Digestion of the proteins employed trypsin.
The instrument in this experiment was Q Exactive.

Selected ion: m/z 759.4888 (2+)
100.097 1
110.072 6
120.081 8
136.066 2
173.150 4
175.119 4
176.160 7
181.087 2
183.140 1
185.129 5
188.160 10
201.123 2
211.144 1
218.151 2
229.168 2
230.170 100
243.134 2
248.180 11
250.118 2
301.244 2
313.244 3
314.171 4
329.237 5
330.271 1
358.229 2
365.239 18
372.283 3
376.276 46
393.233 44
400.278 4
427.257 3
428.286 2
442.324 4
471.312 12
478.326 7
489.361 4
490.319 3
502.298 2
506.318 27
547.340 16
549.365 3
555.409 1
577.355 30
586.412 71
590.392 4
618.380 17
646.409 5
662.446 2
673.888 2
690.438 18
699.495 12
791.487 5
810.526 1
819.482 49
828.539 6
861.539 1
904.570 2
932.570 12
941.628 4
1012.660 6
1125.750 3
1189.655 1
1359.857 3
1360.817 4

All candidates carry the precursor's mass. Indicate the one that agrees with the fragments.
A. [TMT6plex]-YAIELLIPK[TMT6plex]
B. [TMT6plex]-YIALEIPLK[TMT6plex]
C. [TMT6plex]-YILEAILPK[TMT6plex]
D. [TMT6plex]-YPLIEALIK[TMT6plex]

Candidate B. Matches among the b and y ions: 10 for A, 15 for B, 9 for C and 4 for D.

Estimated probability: 99%
Fragment annotation:
185.13: internal IA
211.14: internal IP
230.17: intact tag
243.13: internal LE
314.17: internal ALE
365.24: a1
376.28: y1
393.23: b1
427.26: internal IALE
471.31: y6++
478.33: a2
489.36: y2
506.32: b2
549.37: a3
577.36: b3
586.41: y3
662.45: a4
690.44: b4
699.50: y4
791.49: a5
810.53: y5-H2O
819.48: b5
828.54: y5
904.57: a6
932.57: b6
941.63: y6
1012.66: y7
1125.75: y8